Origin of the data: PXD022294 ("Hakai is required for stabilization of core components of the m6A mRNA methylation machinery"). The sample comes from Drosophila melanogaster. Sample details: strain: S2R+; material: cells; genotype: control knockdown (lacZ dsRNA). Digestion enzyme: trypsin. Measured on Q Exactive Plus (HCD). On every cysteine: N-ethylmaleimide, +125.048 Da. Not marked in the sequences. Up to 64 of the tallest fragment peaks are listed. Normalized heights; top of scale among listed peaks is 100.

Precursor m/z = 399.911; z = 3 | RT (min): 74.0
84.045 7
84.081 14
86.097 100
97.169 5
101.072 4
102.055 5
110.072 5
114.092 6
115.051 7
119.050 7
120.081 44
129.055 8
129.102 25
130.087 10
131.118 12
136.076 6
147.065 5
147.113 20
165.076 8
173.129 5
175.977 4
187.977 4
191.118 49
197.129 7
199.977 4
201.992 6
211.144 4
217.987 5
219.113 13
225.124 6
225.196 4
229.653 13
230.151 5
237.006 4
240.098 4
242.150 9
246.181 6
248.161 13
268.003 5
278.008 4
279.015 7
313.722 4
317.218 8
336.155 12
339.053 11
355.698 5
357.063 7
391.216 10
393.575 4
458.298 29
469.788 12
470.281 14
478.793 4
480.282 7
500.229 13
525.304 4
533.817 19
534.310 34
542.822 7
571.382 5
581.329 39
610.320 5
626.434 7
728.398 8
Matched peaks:
- 147.113: y1
- 248.161: y2
- 458.298: y4
- 229.653: y4++
- 571.382: y5
- 478.793: y8++
- 542.822: y9++
- 242.150: b2
- 129.102: y1-H2O
- 130.087: y1-NH3
- 230.151: y2-H2O
- 469.788: y8-H2O++
- 470.281: y8-NH3++
- 533.817: y9-H2O++
- 534.310: y9-NH3++
- 225.124: b2-NH3
- 610.320: b5-NH3
- 211.144: LP internal
- 84.045: imm(E-H2O)
- 84.081: imm(K-NH3)
- 86.097: imm(L/I)
- 101.072: imm(Q)
- 102.055: imm(E)
First choice: LQQEKLPLTK (0.99)
Monoisotopic mass: 1196.7129 Da
Intensity explained: 48%
Cleavages seen: 6 of 9
Protein match: 205 kDa microtubule-associated protein (Map205, P23226)
Residues: 76-85
Observed mass: 1196.711 Da